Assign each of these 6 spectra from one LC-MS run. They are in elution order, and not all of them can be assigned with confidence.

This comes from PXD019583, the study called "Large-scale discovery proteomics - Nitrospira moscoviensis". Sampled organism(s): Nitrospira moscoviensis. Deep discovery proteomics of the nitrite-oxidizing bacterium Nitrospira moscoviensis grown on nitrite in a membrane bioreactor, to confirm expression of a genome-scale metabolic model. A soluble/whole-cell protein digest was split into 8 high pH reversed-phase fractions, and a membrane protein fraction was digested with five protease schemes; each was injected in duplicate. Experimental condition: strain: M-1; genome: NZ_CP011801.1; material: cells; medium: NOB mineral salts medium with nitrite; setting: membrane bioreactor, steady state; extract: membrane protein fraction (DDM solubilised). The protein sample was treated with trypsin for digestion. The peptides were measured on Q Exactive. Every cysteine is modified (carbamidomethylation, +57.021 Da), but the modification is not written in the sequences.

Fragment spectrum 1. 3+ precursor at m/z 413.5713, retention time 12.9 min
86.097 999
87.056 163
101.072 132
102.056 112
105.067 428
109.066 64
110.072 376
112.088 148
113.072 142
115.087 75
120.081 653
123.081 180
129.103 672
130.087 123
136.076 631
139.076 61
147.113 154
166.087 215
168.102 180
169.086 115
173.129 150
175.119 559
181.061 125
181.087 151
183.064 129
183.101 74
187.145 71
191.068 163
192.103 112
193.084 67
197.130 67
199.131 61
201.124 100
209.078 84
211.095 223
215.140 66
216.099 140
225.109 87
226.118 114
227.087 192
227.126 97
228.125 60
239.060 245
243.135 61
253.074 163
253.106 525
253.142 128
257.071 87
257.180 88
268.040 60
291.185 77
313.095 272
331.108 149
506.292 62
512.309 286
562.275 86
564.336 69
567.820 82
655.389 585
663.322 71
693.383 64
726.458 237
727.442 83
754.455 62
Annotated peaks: -
Peptide call: not identified

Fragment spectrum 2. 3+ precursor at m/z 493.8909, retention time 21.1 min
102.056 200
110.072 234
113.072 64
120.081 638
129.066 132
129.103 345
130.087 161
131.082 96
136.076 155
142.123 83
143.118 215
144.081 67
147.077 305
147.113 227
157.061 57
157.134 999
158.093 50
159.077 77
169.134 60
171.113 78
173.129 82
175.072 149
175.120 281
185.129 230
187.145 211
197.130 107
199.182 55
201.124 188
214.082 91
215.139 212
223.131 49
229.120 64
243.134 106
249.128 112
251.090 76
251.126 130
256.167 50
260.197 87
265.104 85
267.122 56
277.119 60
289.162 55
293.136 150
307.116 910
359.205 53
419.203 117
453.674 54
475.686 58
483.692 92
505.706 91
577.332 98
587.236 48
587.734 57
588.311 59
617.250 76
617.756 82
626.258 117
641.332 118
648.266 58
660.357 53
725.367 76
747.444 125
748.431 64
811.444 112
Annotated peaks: -
Peptide call: no reliable match

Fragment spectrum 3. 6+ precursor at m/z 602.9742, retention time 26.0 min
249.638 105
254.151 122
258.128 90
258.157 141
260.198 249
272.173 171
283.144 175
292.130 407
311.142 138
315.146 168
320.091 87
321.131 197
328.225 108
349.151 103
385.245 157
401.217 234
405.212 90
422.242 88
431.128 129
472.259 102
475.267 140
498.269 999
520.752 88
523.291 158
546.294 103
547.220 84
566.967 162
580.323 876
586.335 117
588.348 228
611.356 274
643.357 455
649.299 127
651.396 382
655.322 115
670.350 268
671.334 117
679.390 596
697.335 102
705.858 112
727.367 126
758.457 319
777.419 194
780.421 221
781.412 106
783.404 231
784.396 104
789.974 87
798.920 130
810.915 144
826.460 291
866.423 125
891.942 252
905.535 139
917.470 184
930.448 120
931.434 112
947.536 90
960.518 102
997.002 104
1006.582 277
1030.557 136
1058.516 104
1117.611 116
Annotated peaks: -
Peptide call: unknown

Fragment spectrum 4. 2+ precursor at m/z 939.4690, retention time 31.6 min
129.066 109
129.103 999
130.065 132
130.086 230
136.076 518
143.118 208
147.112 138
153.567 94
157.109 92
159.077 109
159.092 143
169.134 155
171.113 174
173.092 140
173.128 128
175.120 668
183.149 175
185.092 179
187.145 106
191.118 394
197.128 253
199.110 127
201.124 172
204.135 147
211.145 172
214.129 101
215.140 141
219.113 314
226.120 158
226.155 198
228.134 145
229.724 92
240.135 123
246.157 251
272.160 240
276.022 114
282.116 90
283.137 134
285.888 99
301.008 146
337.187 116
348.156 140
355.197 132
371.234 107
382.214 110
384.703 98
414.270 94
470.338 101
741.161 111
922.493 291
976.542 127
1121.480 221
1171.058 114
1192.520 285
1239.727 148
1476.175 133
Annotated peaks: 157.109: y1-H2O, 159.077: b2, 159.092: imm W, 175.120: y1, 246.157: y2, 272.160: b3, 371.234: b4, 1121.480: y10, 1192.520: y11
Peptide call: TGLVTTIAGTWTAEDDAR
Confidence: good, 85%
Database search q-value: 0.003

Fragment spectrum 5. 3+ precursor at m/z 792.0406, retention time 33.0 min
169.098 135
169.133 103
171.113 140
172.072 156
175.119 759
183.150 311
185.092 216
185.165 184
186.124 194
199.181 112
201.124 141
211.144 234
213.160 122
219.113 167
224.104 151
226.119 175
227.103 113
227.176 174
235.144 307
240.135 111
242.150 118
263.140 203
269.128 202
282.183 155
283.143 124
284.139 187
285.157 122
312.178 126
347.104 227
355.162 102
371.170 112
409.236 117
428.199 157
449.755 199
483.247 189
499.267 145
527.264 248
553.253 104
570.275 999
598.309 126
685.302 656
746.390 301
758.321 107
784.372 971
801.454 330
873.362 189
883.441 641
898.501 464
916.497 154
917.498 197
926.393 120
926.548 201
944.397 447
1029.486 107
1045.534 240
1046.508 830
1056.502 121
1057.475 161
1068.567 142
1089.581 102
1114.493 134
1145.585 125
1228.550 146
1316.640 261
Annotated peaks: -
Peptide call: not identified
Seems to contain ions of: SPWGVACDALGNVYVVDSGNHR, charge 3, m/z 791.71; its peaks: 175.119: y1, 185.092: b2, 312.178: y2, 371.170: b3, 527.264: b5, 570.275: y5, 685.302: y6, 784.372: y7, 873.362: b8, 883.441: y8, 944.397: b9, 1046.508: y9, 1057.475: b10, 1114.493: b11, 1316.640: y12

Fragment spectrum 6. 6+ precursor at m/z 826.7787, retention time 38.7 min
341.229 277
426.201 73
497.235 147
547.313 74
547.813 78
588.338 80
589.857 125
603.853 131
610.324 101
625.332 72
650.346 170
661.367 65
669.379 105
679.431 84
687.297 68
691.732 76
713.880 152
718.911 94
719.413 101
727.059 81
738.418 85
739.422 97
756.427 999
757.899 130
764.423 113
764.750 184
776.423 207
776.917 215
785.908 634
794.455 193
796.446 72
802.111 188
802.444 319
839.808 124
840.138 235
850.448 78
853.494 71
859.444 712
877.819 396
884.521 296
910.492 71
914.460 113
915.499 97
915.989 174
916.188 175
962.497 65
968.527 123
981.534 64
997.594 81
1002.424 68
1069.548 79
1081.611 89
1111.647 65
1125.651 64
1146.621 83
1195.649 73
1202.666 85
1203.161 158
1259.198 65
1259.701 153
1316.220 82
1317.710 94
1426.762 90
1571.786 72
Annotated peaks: -
Peptide call: unassigned